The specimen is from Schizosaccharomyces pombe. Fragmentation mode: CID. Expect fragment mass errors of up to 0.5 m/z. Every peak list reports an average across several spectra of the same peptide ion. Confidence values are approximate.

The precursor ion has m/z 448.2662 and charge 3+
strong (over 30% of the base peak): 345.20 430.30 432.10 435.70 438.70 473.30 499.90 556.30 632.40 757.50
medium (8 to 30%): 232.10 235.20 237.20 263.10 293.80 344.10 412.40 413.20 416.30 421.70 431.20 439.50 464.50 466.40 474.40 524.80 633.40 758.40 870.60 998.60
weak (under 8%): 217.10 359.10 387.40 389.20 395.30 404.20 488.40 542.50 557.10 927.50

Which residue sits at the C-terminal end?
Residue: arginine (R).

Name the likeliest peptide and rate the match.
VPGIVSGFIGAIGR, high

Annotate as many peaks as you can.
232.10 y2
237.20 y5²⁺ or b3-NH3
293.80 y6²⁺
345.20 y3
416.30 y4
435.70 b9²⁺
464.50 b10²⁺
466.40 b5
473.30 y5
474.40 y5 M+1
499.90 b11²⁺
556.30 b12²⁺
757.50 b8
758.40 b8 M+1
870.60 b9
927.50 b10
998.60 b11